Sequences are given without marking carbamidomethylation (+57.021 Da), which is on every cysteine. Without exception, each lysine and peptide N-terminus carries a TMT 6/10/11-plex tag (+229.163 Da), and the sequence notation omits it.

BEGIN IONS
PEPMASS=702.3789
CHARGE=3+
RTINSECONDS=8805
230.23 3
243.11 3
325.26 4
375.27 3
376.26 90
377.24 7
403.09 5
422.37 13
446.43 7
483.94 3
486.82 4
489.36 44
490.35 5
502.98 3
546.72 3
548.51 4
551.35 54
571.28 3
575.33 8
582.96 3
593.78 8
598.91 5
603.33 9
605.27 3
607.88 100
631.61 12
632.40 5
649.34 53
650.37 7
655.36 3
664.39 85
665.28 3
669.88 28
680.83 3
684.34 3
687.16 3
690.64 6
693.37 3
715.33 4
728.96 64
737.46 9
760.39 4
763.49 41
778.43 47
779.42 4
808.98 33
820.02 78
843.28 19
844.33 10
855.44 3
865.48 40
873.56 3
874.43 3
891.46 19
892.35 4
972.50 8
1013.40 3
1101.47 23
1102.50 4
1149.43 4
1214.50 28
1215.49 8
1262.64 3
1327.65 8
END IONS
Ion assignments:
376.26 y1
489.36 y2
649.34 y3
325.26 y3++
778.43 y4
891.46 y5
502.98 y6++
631.61 y8++
715.33 b4
972.50 b6
486.82 b6++
1101.47 b7
551.35 b7++
1214.50 b8
607.88 b8++
1327.65 b9
664.39 b9++
728.96 b10++
808.98 b11++
865.48 b12++
598.91 b8-H2O++
655.36 b9-H2O++
377.24 y1 M+1
490.35 y2 M+1
650.37 y3 M+1
779.42 y4 M+1
892.35 y5 M+1
1102.50 b7 M+1
1215.49 b8 M+1
Interpretation: EVQEEQEILECLK
Conf.: confident, 99%
Mods: only the fixed ones
Molecular formula: C85[13C]8H155N19[15N]2O31S
Mass error: +1.0 ppm
Matched intensity: 71%
Bond coverage: 9 of 12
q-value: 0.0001
From protein: Kinesin-like protein KIF16B (KIF16B, Q96L93)
Organism: Homo sapiens
Precursor neutral mass: 2104.115 Da
Order not fixed by the main ion series: E1-E4

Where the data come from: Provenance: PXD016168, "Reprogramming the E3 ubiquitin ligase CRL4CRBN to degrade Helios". The sample was taken from Homo sapiens. Sample conditions: run type: fraction series; strain: Jurkat; material: cells; health: T-cell acute lymphoblastic leukemia cell line; time: 4 hours; tmt channels: vehicle (DMSO) x3, ALV1 1 µM, ALV2 1 µM; fraction: 6. Digestion protease: trypsin. MS/MS on Orbitrap Fusion Lumos, fragmentation by CID. Low-resolution MS/MS; allow 0.5 m/z on fragment masses.